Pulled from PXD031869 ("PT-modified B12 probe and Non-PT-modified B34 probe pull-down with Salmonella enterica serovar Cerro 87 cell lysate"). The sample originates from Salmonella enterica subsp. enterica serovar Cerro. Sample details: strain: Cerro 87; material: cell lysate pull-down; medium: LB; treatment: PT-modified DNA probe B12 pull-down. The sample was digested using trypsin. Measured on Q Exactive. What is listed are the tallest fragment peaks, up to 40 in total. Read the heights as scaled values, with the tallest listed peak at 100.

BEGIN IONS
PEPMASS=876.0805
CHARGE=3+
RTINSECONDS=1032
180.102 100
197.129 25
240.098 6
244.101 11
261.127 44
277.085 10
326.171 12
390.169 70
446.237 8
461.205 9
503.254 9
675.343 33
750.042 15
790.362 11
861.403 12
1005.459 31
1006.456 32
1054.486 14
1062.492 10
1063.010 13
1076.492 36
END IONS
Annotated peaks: 446.24 y4, 675.34 y7 +ASA, 790.36 y8 +D, 861.40 y9 +A, 1005.46 y11 +GS, 1076.49 y12 +A, 1062.49 y21++, 261.13 b2 +LM(ox), 390.17 b3 +E, 503.25 b4 +I, 197.13 b2-CH4SO, 326.17 b3-CH4SO, 277.09 int M(ox)E, 461.21 int M(ox)EIA, 1006.46 y11 13C
Leading candidate: LM(ox)EIAQQQHAQQQAGSADASANNAK
Confidence: fairly high
Modified residues: oxidation on M2
Monoisotopic mass: 2625.2201 Da
Precursor error: -0.2 ppm
Explained intensity: 69%
Order not shown by the fragments: L1-M2, A5-Q13, G15-S16, A19-A21, N22-K25